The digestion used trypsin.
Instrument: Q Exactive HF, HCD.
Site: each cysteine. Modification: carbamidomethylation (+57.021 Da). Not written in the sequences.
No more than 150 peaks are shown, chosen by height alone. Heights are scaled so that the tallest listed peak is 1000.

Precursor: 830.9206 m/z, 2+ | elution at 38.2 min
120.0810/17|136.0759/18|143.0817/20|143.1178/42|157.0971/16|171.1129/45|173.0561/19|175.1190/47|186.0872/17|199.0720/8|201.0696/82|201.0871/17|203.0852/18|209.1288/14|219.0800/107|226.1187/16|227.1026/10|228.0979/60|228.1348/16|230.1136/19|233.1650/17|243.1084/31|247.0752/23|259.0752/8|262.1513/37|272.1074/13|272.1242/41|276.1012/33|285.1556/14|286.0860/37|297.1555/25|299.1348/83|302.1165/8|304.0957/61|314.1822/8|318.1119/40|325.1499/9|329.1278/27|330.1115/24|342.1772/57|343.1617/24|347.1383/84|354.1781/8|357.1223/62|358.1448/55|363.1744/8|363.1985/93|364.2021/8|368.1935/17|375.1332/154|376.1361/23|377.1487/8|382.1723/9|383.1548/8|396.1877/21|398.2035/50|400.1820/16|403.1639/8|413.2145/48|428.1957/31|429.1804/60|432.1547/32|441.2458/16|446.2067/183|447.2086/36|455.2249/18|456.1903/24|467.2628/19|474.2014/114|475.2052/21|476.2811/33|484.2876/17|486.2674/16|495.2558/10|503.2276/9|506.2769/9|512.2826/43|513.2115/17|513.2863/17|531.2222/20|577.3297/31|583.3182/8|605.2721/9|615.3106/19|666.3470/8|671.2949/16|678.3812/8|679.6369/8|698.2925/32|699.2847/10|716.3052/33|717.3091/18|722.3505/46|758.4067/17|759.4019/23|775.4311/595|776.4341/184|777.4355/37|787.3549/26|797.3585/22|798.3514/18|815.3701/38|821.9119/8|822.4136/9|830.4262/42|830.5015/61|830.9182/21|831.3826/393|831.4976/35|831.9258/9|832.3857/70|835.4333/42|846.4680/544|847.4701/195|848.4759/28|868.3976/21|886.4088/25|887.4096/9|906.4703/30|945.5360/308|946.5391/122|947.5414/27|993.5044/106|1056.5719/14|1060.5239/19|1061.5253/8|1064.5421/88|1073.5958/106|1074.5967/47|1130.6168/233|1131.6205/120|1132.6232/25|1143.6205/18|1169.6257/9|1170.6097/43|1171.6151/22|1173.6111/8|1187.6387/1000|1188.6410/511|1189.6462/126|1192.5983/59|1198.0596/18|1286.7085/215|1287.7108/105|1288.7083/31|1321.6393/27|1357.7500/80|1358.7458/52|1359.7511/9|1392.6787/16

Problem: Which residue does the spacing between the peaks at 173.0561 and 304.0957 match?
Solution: Gap of 131.0396 observed, consistent with residue mass 131.0405 for methionine (M).

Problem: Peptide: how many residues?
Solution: 17 residues.

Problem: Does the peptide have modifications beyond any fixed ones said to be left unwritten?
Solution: Yes, it is modified: deamidation on N2.

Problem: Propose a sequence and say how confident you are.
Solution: GN(deam)MAVGGQVAPTTITSR
Certainty: firm

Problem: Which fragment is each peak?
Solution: 143.1178 internal-AV-CO, 157.0971 internal-VG, 171.1129 internal-AV, 173.0561 b2, 175.1190 y1, 186.0872 internal-GQ, 203.0852 internal-MA, 219.0800 internal-N(deam)M-CO, 228.1348 internal-QV, 243.1084 internal-GGQ, 247.0752 internal-N(deam)M, 262.1513 y2, 276.1012 a3, 285.1556 internal-GQV, 286.0860 b3-H2O, 304.0957 b3, 318.1119 internal-N(deam)MA, 342.1772 internal-VGGQ, 347.1383 a4, 357.1223 b4-H2O, 363.1985 y3, 364.2021 y3 iso1, 375.1332 b4, 376.1361 b4 iso1, 446.2067 a5, 447.2086 a5 iso1, 456.1903 b5-H2O, 474.2014 b5, 475.2052 b5 iso1, 476.2811 y4, 503.2276 a6, 513.2115 b6-H2O, 531.2222 b6, 577.3297 y5, 678.3812 y6, 698.2925 b8-H2O, 716.3052 b8, 717.3091 b8 iso1, 758.4067 y7-NH3, 775.4311 y7, 776.4341 y7 iso1, 777.4355 y7 iso2, 797.3585 b9-H2O, 798.3514 b9-NH3, 815.3701 b9, 821.9119 precursor-H2O²⁺, 822.4136 precursor-NH3²⁺, 830.9182 precursor²⁺, 846.4680 y8, 847.4701 y8 iso1, 848.4759 y8 iso2, 868.3976 b10-H2O, 886.4088 b10, 887.4096 b10 iso1, 945.5360 y9, 946.5391 y9 iso1, 947.5414 y9 iso2, 1056.5719 y10-NH3, 1073.5958 y10, 1074.5967 y10 iso1, 1130.6168 y11, 1131.6205 y11 iso1, 1132.6232 y11 iso2, 1169.6257 y12-H2O, 1170.6097 y12-NH3, 1171.6151 y12-NH3 iso1, 1187.6387 y12, 1188.6410 y12 iso1, 1189.6462 y12 iso2, 1286.7085 y13, 1287.7108 y13 iso1, 1288.7083 y13 iso2, 1357.7500 y14, 1358.7458 y14 iso1, 1359.7511 y14 iso2

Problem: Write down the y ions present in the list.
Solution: y1, y2, y3, y4, y5, y6, y7, y8, y9, y10, y11, y12, y13 and y14.

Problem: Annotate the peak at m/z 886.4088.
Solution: The annotation at m/z 886.4088 is b10, which stands for the first 10 residues (GNMAVGGQVA), charge 1+.

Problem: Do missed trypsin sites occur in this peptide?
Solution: None present.

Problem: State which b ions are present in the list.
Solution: b2, b3, b4, b5, b6, b8, b9 and b10.